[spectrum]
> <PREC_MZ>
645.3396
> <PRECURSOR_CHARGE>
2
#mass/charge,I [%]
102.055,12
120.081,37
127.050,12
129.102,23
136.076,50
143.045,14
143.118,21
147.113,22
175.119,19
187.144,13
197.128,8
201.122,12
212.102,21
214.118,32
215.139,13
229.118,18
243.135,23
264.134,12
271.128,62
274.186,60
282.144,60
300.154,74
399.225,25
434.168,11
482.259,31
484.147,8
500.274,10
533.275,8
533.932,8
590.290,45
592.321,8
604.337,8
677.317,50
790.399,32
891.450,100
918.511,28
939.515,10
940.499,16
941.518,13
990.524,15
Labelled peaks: y1+ (175.119); int TL-CO (187.144); int TL-H2O (197.128); a2+ (201.122); int TL (215.139); b2+ (229.118); y2+ (274.186); b3-H2O+ (282.144); b3+ (300.154); b4+ (399.225); b5-H2O+ (482.259); b5+ (500.274); y5+ (533.275); y6+ (590.290); y7+ (677.317); y8+ (790.399); y9+ (891.450); y10+ (990.524)
Top hit: (fo)-ISAVTLSGSGDVR [more likely than not, 75%] / IS(fo)AVTLSGSGDVR [less likely, 15%]
The site of the modification is ambiguous.
Protein match: Putative auto-transporter adhesin, head GIN domain (SAMN05444388_115106, A0A1M5V383) | Location: 110-122

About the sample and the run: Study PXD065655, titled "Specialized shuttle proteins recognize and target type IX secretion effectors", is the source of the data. Source species: Flavobacterium johnsoniae. Experimental condition: strain: CJ1827 (streptomycin-resistant derivative of ATCC 17061); material: cell lysate; medium: Casitone Yeast Extract (CYE); extract: anti-GFP co-immunoprecipitation after DSSO cross-linking. Proteolysis was carried out with trypsin. Source instrument: Q Exactive Plus. The software merged each recognised isotope cluster into one peak at charge 1.